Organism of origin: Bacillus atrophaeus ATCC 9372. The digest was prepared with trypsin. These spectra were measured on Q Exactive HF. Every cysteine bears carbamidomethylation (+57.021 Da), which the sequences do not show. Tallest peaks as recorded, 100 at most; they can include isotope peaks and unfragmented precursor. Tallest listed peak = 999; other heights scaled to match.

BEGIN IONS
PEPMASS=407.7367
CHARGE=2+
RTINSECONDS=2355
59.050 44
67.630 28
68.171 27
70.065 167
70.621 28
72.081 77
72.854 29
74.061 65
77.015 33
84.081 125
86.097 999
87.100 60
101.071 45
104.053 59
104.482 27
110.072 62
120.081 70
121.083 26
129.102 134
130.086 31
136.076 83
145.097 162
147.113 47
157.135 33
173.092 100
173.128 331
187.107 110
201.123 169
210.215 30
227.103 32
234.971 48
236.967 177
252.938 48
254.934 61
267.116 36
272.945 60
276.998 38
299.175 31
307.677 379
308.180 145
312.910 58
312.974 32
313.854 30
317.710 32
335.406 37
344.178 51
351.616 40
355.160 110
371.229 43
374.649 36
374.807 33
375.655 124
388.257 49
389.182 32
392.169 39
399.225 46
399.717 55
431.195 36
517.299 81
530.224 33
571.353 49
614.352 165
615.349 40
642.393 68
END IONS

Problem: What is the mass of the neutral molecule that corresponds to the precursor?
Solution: Result 813.459 Da; calc: (m/z − 1.00728) × 2.

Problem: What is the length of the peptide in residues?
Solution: Peptide length = 7 residues.

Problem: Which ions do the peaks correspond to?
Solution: 147.113: y1 | 388.257: y3 | 517.299: y4 | 614.352: y5 | 307.677: y5++ | 201.123: b2 | 129.102: y1-H2O | 130.086: y1-NH3 | 371.229: y3-NH3 | 173.128: a2 | 399.225: precursor-NH3++ | 227.103: int(PE) | 355.160: int(PEQ) | 70.065: immonium P | 84.081: immonium K-NH3 | 86.097: immonium L/I | 101.071: immonium Q | 87.100: immonium L/I isotope | 308.180: y5++ isotope

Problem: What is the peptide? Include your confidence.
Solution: ISPEQLK
Estimated probability: 98%